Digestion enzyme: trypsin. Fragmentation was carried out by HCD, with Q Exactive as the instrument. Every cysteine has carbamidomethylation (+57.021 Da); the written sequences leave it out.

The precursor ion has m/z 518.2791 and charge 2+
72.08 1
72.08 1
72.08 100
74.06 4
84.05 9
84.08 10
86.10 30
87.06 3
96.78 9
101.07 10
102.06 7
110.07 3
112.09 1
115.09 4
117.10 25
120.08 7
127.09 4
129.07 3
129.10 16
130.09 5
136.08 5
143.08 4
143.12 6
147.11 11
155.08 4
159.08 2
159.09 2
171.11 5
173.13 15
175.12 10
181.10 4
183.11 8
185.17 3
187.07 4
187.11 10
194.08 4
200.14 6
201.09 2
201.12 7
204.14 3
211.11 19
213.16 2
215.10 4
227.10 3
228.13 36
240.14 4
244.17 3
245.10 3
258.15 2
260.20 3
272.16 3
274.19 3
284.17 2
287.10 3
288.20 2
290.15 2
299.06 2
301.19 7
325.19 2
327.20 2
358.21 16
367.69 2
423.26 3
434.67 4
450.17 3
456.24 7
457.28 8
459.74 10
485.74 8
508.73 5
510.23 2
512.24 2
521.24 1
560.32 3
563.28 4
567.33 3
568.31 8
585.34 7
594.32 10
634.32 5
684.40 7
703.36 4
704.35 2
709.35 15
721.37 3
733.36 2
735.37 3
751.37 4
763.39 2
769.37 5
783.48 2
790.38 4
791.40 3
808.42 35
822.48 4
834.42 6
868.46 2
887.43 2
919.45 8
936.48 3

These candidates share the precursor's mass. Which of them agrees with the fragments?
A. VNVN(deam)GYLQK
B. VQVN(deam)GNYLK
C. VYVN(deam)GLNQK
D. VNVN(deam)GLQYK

Option: B; peptide: VQVN(deam)GNYLK. Matched b and y ions per candidate: 2 for A, 9 for B, 2 for C and 2 for D.

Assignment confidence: 98%
Peak assignments: y1 147.11 | y2 260.20 | y3 423.26 | y5 594.32 | y6 709.35 | y7 808.42 | y8 936.48 | b2 228.13 | b3 327.20 | y1-18 129.10 | y1-17 130.09 | y8-17 919.45 | b2-17 211.11 | a2 200.14 | internal VN(deam)-28 187.11 | internal VN(deam) 215.10 | internal N(deam)GN 287.10 | internal N(deam)GNY 450.17 | V immonium 72.08 | Q-17 immonium 84.05 | K-17 immonium 84.08 | L/I immonium 86.10 | N immonium 87.06 | Q immonium 101.07 | Y immonium 136.08